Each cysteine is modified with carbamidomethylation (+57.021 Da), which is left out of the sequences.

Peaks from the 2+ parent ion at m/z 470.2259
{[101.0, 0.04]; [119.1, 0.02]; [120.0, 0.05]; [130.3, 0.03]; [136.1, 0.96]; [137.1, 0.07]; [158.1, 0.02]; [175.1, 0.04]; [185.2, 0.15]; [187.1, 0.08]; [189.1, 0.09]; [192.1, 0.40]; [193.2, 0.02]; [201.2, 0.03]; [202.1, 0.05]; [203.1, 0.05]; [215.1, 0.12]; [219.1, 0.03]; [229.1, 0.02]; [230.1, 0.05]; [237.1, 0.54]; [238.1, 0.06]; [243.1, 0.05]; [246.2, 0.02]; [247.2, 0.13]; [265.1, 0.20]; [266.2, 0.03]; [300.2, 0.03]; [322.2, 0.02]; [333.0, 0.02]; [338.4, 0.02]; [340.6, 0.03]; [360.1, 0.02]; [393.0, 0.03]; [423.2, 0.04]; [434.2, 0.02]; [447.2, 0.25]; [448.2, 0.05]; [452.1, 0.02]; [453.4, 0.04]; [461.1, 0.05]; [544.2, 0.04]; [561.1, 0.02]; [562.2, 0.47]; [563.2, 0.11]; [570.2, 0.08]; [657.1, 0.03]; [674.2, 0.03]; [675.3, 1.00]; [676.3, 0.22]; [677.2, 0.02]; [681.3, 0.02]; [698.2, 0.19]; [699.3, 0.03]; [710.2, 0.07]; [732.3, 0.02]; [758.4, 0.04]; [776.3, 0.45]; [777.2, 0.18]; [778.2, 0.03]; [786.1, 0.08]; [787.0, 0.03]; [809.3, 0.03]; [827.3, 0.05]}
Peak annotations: 185.2 y1 +R[Label:13C(6)15N(4)], 300.2 y2 +D, 447.2 y3 +F, 562.2 y4 +D, 675.3 y5 +L, 776.3 y6 +T, 265.1 b2 +YT, 544.2 y4-H2O, 758.4 y6-H2O, 247.2 b2-H2O, 360.1 b3-H2O, 237.1 a2, 120.0 immonium F, 448.2 y3 M+1, 563.2 y4 M+1, 676.3 y5 M+1, 777.2 y6 M+1
Ranked matches:
#1 YTLDFDR[Label:13C(6)15N(4)] 99%
Modifications: a heavy SILAC label on R7 | Molecular formula: C36[13C]6H60N6[15N]4O14 | Precursor mass error: -0.1 ppm | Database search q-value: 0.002 | Order not fixed by the main ion series: none

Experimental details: The sample derives from Sus scrofa domesticus. Sample conditions: material: articular cartilage explant; medium: SILAC DMEM with 10% dialyzed FBS, heavy arginine and lysine. Digestion enzyme: trypsin. The instrument was Orbitrap Fusion Lumos, and the fragmentation method was HCD. The fragment scans are low resolution (about ±0.5 m/z).